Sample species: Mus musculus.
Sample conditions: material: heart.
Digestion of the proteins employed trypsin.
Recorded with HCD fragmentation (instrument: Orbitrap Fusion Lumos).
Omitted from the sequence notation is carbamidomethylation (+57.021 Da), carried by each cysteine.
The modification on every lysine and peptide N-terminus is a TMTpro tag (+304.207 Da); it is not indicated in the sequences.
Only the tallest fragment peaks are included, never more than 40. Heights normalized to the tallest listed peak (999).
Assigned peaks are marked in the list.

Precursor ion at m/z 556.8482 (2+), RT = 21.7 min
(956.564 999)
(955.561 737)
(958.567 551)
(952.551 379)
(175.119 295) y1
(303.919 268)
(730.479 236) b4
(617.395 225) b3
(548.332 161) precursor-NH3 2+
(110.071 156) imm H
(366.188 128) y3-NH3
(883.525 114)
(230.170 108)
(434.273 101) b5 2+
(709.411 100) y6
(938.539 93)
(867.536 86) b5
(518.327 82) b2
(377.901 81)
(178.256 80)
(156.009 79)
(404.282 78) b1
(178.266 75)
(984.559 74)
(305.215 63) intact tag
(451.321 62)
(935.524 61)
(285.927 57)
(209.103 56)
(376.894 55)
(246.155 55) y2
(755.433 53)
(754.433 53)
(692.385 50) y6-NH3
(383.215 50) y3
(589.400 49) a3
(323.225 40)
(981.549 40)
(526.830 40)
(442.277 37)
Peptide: VNVIHAR
Chance of being right: 99%
Precursor mass error: +2.9 ppm | Matched intensity: 31% | Backbone bonds with an ion: 6 of 6 | Source protein: AP-2 complex subunit mu (Ap2m1, P84091) | Organism: Mus musculus | Precursor neutral mass: 1111.682 Da